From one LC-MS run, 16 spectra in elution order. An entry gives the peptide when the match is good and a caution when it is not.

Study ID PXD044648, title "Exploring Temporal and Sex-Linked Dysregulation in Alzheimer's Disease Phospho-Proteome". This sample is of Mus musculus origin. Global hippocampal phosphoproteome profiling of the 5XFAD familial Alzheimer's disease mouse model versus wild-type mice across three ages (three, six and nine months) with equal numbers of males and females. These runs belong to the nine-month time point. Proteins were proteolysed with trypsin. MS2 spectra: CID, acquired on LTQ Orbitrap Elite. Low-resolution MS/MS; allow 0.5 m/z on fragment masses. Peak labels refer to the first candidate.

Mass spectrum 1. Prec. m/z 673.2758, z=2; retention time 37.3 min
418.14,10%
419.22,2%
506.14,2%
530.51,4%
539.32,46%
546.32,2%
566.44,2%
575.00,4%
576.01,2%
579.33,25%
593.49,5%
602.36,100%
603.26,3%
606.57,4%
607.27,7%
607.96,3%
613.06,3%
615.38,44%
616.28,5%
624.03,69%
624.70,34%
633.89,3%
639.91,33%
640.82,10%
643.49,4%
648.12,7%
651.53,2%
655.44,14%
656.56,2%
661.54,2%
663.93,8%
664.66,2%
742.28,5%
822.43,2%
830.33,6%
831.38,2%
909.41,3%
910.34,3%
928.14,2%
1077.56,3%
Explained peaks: 418.14 is y4, 506.14 is b5-H3PO4, 539.32 is y10^2, 546.32 is y5, 624.03 is precursor-H3PO4^2, 663.93 is precursor-H2O^2, 742.28 is y7, 830.33 is b8-H3PO4, 831.38 is b8-H3PO4 iso1, 909.41 is y8, 928.14 is b8, 1077.56 is y10
Hits:
1. S[Phospho]TPAS[Phospho]PVQSPSK (55%)
2. ST[Phospho]PAS[Phospho]PVQSPSK (40%)
Localization is not certain.

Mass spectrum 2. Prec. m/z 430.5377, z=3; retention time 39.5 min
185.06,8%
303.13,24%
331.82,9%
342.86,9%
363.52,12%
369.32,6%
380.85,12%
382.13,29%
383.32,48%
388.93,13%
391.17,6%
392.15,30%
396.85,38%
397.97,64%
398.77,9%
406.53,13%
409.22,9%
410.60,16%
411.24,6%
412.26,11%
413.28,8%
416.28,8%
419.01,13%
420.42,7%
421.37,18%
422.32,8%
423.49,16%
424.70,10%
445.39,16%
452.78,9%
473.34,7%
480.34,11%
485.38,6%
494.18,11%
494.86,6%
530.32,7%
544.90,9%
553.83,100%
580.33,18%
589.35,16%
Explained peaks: 303.13 is y3, 331.82 is b7-H3PO4^2, 342.86 is y8^2, 380.85 is b7^2, 388.93 is b9-H3PO4^2, 396.85 is y12^3, 397.97 is precursor-H3PO4^3, 409.22 is b8^2, 411.24 is a4, 416.28 is y4, 445.39 is b10-H3PO4^2, 473.34 is y5, 485.38 is b10-H2O^2, 494.18 is b10^2, 530.32 is y6
Hits:
1. TVHTS[Phospho]PGGGLGAR (85%)
2. TVHT[Phospho]SPGGGLGAR (10%)
3. T[Phospho]VHTSPGGGLGAR (5%)
Localization is not certain.

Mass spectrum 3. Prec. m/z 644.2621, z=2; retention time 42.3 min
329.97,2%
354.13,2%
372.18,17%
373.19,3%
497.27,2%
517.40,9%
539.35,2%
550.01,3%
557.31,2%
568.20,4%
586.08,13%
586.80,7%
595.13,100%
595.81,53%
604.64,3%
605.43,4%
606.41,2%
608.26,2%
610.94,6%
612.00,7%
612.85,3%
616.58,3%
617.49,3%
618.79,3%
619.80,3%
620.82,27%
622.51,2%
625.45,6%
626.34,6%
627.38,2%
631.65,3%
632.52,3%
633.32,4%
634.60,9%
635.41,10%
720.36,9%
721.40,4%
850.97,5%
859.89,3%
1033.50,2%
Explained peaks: 517.40 is y9^2, 550.01 is b5-H2O, 557.31 is b6-H3PO4, 568.20 is b5, 595.13 is precursor-H3PO4^2, 633.32 is y5, 635.41 is precursor-H2O^2, 720.36 is y6, 721.40 is y6 iso1, 1033.50 is y9
Hits:
1. SS[Phospho]PSESPLM[Oxidation]EK (70%)
2. S[Phospho]SPSESPLM[Oxidation]EK (20%)
Localization is not certain.

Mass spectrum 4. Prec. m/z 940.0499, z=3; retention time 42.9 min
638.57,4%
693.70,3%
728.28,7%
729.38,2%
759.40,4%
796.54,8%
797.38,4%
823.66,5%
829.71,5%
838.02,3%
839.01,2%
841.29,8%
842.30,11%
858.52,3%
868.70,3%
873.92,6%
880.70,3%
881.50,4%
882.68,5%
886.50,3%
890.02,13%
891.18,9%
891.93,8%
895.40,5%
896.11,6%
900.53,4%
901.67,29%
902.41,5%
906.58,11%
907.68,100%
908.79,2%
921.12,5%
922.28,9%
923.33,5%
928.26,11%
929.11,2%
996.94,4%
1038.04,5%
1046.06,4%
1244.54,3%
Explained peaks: 728.28 is y6, 729.38 is y6 iso1, 796.54 is y14^2, 841.29 is b8, 901.67 is y24^3, 907.68 is precursor-H3PO4^3, 928.26 is a9, 996.94 is b19-H3PO4^2, 1038.04 is y18^2
Hits:
1. DTDSTGS[Phospho]PDRDGMQPSPHEPPYHSK (50%)
2. DTDS[Phospho]TGSPDRDGMQPSPHEPPYHSK (20%)
3. DT[Phospho]DSTGSPDRDGMQPSPHEPPYHSK (10%)
4. DTDST[Phospho]GSPDRDGMQPSPHEPPYHSK (5%)
Localization is not certain.

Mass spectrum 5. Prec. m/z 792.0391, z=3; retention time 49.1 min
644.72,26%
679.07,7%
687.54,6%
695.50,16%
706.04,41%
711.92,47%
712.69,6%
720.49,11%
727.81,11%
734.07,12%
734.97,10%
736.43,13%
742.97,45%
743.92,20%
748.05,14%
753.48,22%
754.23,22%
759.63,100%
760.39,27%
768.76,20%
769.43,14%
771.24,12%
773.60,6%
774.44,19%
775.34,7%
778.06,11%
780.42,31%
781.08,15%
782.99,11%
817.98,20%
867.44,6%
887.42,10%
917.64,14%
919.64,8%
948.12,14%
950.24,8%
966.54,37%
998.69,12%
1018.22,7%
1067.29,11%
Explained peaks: 695.50 is b14-H3PO4^2, 711.92 is y20^3, 720.49 is y13^2, 759.63 is precursor-H3PO4^3, 778.06 is y14^2, 887.42 is y8, 919.64 is y17^2, 948.12 is y18^2, 998.69 is y19^2, 1018.22 is y20-H3PO4^2, 1067.29 is y20^2
Hits:
1. LQHTGPADDGATRS[Phospho]PSIDSIQK (75%)
2. LQHTGPADDGAT[Phospho]RSPSIDSIQK (5%)
Localization is not certain.

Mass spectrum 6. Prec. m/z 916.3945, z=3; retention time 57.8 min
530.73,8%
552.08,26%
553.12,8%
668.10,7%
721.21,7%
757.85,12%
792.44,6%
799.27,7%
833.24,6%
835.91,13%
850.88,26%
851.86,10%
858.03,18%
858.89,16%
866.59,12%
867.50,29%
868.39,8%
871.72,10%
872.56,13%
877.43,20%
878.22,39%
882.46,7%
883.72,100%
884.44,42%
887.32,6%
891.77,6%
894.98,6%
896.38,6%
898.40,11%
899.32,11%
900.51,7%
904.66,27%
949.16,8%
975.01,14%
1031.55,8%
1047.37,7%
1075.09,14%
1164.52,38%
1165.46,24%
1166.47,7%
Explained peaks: 530.73 is y10^2, 721.21 is y6, 757.85 is y14^2, 799.27 is b8, 850.88 is y16^2, 872.56 is b18-H3PO4^2, 882.46 is b9-H2O, 883.72 is precursor-H3PO4^3, 975.01 is y18^2, 1031.55 is y19^2, 1047.37 is b10, 1075.09 is y20^2
Hits:
1. QSPQSASLTFGEGTES[Phospho]PGGQSC[Carbamidomethyl]QQAK (80%)
2. QSPQSASLTFGEGT[Phospho]ESPGGQSC[Carbamidomethyl]QQAK (5%)
Localization is not certain.

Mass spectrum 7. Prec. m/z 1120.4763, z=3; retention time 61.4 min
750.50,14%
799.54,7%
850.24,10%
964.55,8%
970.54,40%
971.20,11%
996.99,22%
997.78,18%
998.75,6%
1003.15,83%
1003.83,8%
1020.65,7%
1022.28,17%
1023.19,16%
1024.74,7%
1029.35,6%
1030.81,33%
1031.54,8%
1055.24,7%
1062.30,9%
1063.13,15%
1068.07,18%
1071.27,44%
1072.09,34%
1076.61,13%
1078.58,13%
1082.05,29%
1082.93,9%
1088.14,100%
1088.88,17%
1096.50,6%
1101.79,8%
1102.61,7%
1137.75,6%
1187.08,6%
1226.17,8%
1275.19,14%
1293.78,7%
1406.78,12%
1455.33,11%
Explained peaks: 750.50 is y13-H3PO4^2, 799.54 is y13^2, 850.24 is y14^2, 970.54 is y8-H3PO4 or y25^3, 971.20 is y16^2, 1003.15 is y26^3, 1029.35 is y18-H3PO4^2, 1031.54 is b19^2, 1063.13 is y27^3, 1078.58 is y18^2, 1082.05 is b20^2, 1088.14 is precursor-H3PO4^3, 1101.79 is y28^3, 1293.78 is y22^2, 1406.78 is y24^2, 1455.33 is y25^2
Hits:
1. GDT[Phospho]PPPETITDTNLETPSDTERQDQS[Phospho]VQK (35%)
2. GDT[Phospho]PPPETITDTNLETPS[Phospho]DTERQDQSVQK (20%)
3. GDT[Phospho]PPPETITDTNLET[Phospho]PSDTERQDQSVQK (20%)
4. GDT[Phospho]PPPETITDTNLETPSDT[Phospho]ERQDQSVQK (10%)
Localization is not certain.

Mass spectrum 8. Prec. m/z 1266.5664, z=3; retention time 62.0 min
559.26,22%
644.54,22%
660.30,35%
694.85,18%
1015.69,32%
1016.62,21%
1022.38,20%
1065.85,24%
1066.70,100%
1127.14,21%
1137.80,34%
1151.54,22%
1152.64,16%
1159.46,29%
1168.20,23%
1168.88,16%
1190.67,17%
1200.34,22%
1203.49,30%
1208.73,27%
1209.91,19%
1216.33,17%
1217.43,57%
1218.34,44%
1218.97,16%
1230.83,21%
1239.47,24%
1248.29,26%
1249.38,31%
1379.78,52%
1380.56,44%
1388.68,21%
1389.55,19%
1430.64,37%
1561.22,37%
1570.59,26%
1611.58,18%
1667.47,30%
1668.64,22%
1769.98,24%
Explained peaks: 559.26 is y5, 644.54 is y13^2, 660.30 is y6, 694.85 is y14^2, 1015.69 is y21^2, 1022.38 is b11-H2O, 1159.46 is y24^2, 1190.67 is y12, 1208.73 is b13, 1209.91 is b13 iso1, 1379.78 is y29^2, 1388.68 is y14, 1389.55 is y14 iso1, 1430.64 is y30^2, 1611.58 is b35-H2O^2
Hits:
1. SAT[Phospho]PATDGSATPATDGSVTPATDGSITPATDGSVTPATDR (35%)
2. S[Phospho]ATPATDGSATPATDGSVTPATDGSITPATDGSVTPATDR (25%)
3. SATPAT[Phospho]DGSATPATDGSVTPATDGSITPATDGSVTPATDR (15%)
4. SATPATDGS[Phospho]ATPATDGSVTPATDGSITPATDGSVTPATDR (10%)
Localization is not certain.

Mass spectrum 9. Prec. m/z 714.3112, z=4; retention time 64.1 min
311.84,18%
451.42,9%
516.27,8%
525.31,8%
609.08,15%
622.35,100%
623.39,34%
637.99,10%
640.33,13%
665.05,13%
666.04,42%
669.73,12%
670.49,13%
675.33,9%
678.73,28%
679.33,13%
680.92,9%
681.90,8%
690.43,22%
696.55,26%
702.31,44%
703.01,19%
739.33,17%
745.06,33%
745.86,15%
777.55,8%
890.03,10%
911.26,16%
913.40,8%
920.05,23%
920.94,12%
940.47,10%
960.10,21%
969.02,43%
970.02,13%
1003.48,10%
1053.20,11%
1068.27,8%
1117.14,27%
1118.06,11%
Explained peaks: 311.84 is y6^2, 525.31 is y5, 622.35 is y6, 623.39 is y6 iso1, 670.49 is b11^2, 678.73 is b12-H3PO4^2, 920.05 is b16-H3PO4^2, 940.47 is b15^2, 960.10 is b16-H2O^2, 969.02 is b16^2, 1053.20 is b18^2, 1068.27 is b19-H3PO4^2, 1117.14 is b19^2
Hits:
1. FPVREDLS[Phospho]DVTDEDT[Phospho]GPAQPPPPSK (40%)
2. FPVREDLS[Phospho]DVT[Phospho]DEDTGPAQPPPPSK (35%)
3. FPVREDLSDVT[Phospho]DEDT[Phospho]GPAQPPPPSK (10%)
Localization is not certain.

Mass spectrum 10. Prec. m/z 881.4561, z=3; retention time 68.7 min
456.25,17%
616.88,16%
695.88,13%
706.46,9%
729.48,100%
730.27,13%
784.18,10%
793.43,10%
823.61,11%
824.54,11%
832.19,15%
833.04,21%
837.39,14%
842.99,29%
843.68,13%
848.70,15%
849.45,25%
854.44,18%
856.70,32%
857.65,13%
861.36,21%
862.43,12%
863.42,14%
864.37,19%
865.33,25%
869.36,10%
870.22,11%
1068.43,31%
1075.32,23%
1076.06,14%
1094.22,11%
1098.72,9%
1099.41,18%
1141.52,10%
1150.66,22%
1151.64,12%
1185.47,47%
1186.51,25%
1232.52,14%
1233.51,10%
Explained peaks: 456.25 is y4, 616.88 is y11^2, 729.48 is y13^2, 793.43 is y14^2, 842.99 is y15^2, 848.70 is precursor-H3PO4^3, 861.36 is b8, 862.43 is b8 iso1, 863.42 is y8-H2O, 864.37 is y8-NH3, 1094.22 is b20^2, 1141.52 is b21-H2O^2, 1150.66 is b21^2, 1185.47 is b11, 1186.51 is b11 iso1, 1232.52 is y11, 1233.51 is y11 iso1
Hits:
1. LLEHAEPAPVQPQPSS[Phospho]PQTVLPVK (70%)
2. LLEHAEPAPVQPQPS[Phospho]SPQTVLPVK (15%)
3. LLEHAEPAPVQPQPSSPQT[Phospho]VLPVK (5%)
Localization is not certain.

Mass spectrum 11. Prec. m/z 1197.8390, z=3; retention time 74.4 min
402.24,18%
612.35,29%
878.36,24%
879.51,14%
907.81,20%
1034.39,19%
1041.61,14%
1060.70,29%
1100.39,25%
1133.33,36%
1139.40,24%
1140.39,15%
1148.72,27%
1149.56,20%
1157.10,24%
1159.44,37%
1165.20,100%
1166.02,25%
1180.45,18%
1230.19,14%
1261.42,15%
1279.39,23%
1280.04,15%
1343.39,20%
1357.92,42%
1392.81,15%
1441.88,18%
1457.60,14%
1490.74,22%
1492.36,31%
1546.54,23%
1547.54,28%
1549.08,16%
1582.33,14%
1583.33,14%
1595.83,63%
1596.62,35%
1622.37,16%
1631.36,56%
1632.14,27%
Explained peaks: 402.24 is y4, 612.35 is y6, 878.36 is b8, 879.51 is b8 iso1, 907.81 is y16^2, 1034.39 is b10, 1060.70 is b19^2, 1133.33 is b11, 1157.10 is y20-H2O^2, 1165.20 is precursor-H3PO4^3, 1180.45 is y11, 1230.19 is y21^2, 1261.42 is b12, 1279.39 is y22^2, 1343.39 is y12, 1357.92 is y24^2, 1441.88 is b26-H3PO4^2, 1490.74 is b26^2, 1492.36 is y27^2, 1546.54 is b28-H3PO4^2, 1549.08 is y28^2, 1582.33 is b29-H3PO4^2, 1595.83 is b28^2, 1622.37 is b29-H2O^2, 1631.36 is b29^2
Hits:
1. YMAENPTAGVVQEEEEDNLEYDS[Phospho]DGNPIAPSK (85%)
2. YMAENPTAGVVQEEEEDNLEY[Phospho]DSDGNPIAPSK (5%)
Localization is not certain.

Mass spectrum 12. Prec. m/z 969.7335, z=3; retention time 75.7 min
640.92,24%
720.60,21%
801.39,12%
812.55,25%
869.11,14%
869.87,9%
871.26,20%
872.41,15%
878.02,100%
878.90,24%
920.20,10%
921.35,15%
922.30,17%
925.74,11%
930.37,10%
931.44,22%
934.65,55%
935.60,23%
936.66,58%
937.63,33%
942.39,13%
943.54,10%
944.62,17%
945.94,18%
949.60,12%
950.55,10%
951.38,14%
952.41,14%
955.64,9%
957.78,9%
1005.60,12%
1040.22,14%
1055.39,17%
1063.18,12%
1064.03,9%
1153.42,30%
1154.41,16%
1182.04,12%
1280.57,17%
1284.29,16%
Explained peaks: 640.92 is y11^2, 812.55 is y14^2, 871.26 is b10-H3PO4 or b18-H3PO4^2, 878.02 is y15^2, 922.30 is y8, 934.65 is y16^2, 936.66 is precursor-H3PO4^3, 942.39 is b11-H3PO4, 943.54 is b11-H3PO4 iso1, 944.62 is b19-H3PO4^2, 1005.60 is y18^2, 1040.22 is b11, 1055.39 is b12-H3PO4, 1063.18 is y19^2, 1153.42 is b12, 1154.41 is b12 iso1, 1182.04 is y21^2, 1280.57 is y11, 1284.29 is b13
Hits:
1. GAESAES[Phospho]ADAAIMNNDPNFTETIDESK (50%)
2. GAES[Phospho]AESADAAIMNNDPNFTETIDESK (35%)
Localization is not certain.

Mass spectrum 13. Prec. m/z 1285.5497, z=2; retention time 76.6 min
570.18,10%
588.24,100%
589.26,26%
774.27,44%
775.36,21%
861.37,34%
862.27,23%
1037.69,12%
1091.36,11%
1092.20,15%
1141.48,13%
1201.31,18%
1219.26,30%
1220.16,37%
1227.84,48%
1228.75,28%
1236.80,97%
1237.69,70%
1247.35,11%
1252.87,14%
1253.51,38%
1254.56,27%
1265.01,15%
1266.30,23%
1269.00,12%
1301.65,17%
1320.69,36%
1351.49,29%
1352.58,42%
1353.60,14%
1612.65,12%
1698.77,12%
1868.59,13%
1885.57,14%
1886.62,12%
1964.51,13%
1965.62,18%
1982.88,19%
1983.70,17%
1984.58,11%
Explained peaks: 570.18 is y5-H2O, 588.24 is y5, 589.26 is y5 iso1, 774.27 is y6, 775.36 is y6 iso1, 861.37 is y7 or b8, 1091.36 is b10, 1141.48 is y9, 1201.31 is b11-H2O or y21-H3PO4^2, 1219.26 is b11, 1236.80 is precursor-H3PO4^2, 1253.51 is y11-H3PO4, 1351.49 is y11, 1698.77 is b16-H3PO4, 1965.62 is b17-NH3, 1982.88 is b17, 1983.70 is b17 iso1
Hits:
1. ATETAEEEDDQPLS[Phospho]LSWPTNTR (50%)
2. ATETAEEEDDQPLSLS[Phospho]WPTNTR (40%)
Localization is not certain.

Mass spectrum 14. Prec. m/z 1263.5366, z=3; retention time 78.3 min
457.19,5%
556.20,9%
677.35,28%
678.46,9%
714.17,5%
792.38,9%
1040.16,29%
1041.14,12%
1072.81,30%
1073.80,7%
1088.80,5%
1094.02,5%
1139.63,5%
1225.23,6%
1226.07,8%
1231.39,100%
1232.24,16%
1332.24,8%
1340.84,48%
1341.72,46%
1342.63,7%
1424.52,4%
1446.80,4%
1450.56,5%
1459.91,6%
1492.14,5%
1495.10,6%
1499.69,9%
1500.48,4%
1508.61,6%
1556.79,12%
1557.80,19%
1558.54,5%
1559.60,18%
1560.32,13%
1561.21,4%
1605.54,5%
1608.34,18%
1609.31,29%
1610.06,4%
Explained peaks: 457.19 is b4-H2O, 556.20 is b5-H2O, 677.35 is y5, 678.46 is y5 iso1, 714.17 is y11^2, 792.38 is y6, 1040.16 is y26^3 or y27-H3PO4^3, 1072.81 is y27^3, 1340.84 is y22^2, 1424.52 is y23^2, 1459.91 is y24^2, 1495.10 is y25^2, 1556.79 is b27^2, 1559.60 is y26^2, 1605.54 is b28^2, 1608.34 is y27^2
Hits:
1. [Acetyl]-SEDTVPEAAS[Phospho]PPPSQGQHYFDRFSEDDPEYLR (75%)
2. [Acetyl]-SEDTVPEAASPPPSQGQHY[Phospho]FDRFSEDDPEYLR (10%)
Localization is not certain.

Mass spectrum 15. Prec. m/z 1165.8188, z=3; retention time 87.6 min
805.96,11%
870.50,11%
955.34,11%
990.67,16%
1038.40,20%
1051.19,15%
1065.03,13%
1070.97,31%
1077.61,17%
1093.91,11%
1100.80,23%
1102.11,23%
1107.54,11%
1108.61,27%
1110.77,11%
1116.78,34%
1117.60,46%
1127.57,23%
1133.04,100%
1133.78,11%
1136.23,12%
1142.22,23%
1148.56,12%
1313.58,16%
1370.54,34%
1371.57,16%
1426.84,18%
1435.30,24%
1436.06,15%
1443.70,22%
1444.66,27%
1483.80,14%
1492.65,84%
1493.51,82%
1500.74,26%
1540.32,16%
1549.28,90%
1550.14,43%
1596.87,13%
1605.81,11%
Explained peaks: 805.96 is y14-H3PO4^2, 870.50 is y15-H3PO4^2, 955.34 is y16^2, 990.67 is y17^2, 1070.97 is y27^3, 1108.61 is y28^3, 1127.57 is y29^3, 1133.04 is precursor-H3PO4^3, 1370.54 is y23^2, 1435.30 is y24^2, 1443.70 is y25-H3PO4^2, 1483.80 is y25-H2O^2, 1492.65 is y25^2, 1540.32 is y26-H2O^2, 1549.28 is y26^2, 1605.81 is y27^2
Hits:
1. DGLLLDEDEEEEEAAES[Phospho]EEDDNLSSVLHQR (55%)
2. DGLLLDEDEEEEEAAESEEDDNLS[Phospho]SVLHQR (20%)
3. DGLLLDEDEEEEEAAESEEDDNLSS[Phospho]VLHQR (15%)
Localization is not certain.

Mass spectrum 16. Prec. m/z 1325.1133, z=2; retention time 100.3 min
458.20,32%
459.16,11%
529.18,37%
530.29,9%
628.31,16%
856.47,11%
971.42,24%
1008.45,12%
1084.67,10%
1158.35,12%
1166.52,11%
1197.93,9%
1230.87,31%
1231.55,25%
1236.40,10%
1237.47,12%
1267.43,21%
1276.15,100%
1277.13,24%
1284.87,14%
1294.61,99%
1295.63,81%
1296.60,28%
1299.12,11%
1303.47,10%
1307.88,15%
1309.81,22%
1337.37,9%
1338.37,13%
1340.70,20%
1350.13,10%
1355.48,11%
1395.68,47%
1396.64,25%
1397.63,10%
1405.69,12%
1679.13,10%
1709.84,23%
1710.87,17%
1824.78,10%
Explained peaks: 458.20 is y4, 459.16 is y4 iso1, 529.18 is y5, 530.29 is y5 iso1, 628.31 is y6, 856.47 is y8, 971.42 is y9, 1084.67 is y10, 1236.40 is b11-H2O, 1237.47 is b11-NH3, 1276.15 is precursor-H3PO4^2, 1294.61 is y12, 1295.63 is y12 iso1, 1337.37 is b12-H2O, 1338.37 is b12-NH3, 1355.48 is b12, 1395.68 is y13, 1396.64 is y13 iso1, 1709.84 is y16, 1710.87 is y16 iso1, 1824.78 is b17-H3PO4 or y17
Hits:
1. TGLC[Carbamidomethyl]S[Phospho]PEDNSLTPLLDEVVAPEGR (75%)
2. T[Phospho]GLC[Carbamidomethyl]SPEDNSLTPLLDEVVAPEGR (10%)
Localization is not certain.